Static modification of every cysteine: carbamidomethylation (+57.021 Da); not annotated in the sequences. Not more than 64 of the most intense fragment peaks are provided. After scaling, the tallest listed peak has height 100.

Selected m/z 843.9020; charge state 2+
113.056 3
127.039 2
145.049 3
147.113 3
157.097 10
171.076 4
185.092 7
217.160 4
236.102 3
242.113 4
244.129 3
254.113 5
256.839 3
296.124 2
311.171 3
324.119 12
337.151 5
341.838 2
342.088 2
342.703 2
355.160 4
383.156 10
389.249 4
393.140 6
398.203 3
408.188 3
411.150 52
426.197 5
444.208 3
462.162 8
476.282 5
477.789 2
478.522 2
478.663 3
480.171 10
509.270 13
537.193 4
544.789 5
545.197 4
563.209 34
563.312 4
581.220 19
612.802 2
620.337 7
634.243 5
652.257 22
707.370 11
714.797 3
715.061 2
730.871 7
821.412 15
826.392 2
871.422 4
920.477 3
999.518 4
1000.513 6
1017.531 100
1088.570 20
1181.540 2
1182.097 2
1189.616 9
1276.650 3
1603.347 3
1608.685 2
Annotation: y1 at 147.113; int. PS-CO at 157.097; int. PS at 185.092; a3 at 296.124; int. PVN at 311.171; b3 at 324.119; a4 at 383.156; y2 at 389.249; b4-H2O at 393.140; int. PVNS at 398.203; b4 at 411.150; int. PSSTA at 444.208; y3 at 476.282; b5-H2O at 480.171; y9++ at 509.270; y10++ at 544.789; y4 at 563.312; b6-H2O at 581.220; y5 at 620.337; b7-H2O at 652.257; y6 at 707.370; y14++ at 730.871; y7 at 821.412; y8 at 920.477; y9-H2O at 999.518; y9-NH3 at 1000.513; y9 at 1017.531; y10 at 1088.570; y11 at 1189.616; y12 at 1276.650
Plausible peptides:
1. [Gln->pyro-Glu]-QDPSSTAPVNSGSSK[GG]K [98%]
Monoisotopic mass: 1685.7857 Da | Precursor mass error: +2.2 ppm | Backbone bonds with an ion: 14 of 15 | Species: Phaffia rhodozyma | Observed mass: 1685.789 Da

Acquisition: Source organism: Phaffia rhodozyma. Recorded for this sample: strain: CBS 6938; genotype: wild type; material: cells; time: 12 h culture; extract: K-ε-GG ubiquitin remnant peptide enrichment. Digested with trypsin. These are HCD spectra acquired on Q Exactive HF-X.